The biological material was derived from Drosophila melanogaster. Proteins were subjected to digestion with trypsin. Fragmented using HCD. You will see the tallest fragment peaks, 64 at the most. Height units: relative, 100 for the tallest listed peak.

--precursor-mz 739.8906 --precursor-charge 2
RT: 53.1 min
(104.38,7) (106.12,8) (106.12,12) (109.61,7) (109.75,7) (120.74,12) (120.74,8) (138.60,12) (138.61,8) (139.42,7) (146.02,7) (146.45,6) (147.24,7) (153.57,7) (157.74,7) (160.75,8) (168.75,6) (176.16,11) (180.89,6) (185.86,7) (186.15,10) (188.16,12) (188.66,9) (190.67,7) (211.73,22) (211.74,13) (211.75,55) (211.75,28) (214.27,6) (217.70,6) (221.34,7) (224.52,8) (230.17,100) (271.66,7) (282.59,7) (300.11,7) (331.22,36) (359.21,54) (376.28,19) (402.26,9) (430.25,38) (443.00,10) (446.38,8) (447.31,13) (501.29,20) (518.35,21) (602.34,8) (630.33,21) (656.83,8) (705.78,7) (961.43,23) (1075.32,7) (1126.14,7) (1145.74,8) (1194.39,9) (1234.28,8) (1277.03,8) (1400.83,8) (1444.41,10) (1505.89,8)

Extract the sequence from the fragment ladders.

Precursor at m/z 739.8906 and 2+, hence neutral mass 1477.767 Da.

y ions: C-terminus first, starting mass water plus a proton (19.018):
y1 376.28: +357.26 = K(+229.16)
y2 447.31: +71.03 = A
y3 518.35: +71.04 = A
Subtract the last y ion from the whole peptide (MH+): 960.42 = a stretch of undetermined residues

We read the b series from the N-terminus, starting from a proton (1.007):
b1 359.21: +358.20 = E with the terminal +229.16
b2 430.25: +71.04 = A
b3 501.29: +71.04 = A
b4 630.33: +129.04 = E
b? 961.43: +331.10 = a stretch of undetermined residues
Going from the last b ion to the whole peptide (MH+ minus water): 499.33 = a stretch of undetermined residues

From these steps alone: [TMT6plex]-EAAE{331.10}AAK[TMT6plex].

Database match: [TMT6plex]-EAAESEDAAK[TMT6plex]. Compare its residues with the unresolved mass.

SED accounts for the 331.10 gap (calc. 331.102).
Its calculated mass is 1477.767 Da, and the precursor gives 1477.767.

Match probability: 99%
Fragment annotation:
- 230.17: whole tag
- 359.21: b1
- 430.25: b2
- 331.22: a1
- 961.43: b7
- 518.35: y3
- 630.33: b4
- 501.29: b3
- 376.28: y1
- 447.31: y2
- 402.26: a2
- 602.34: a4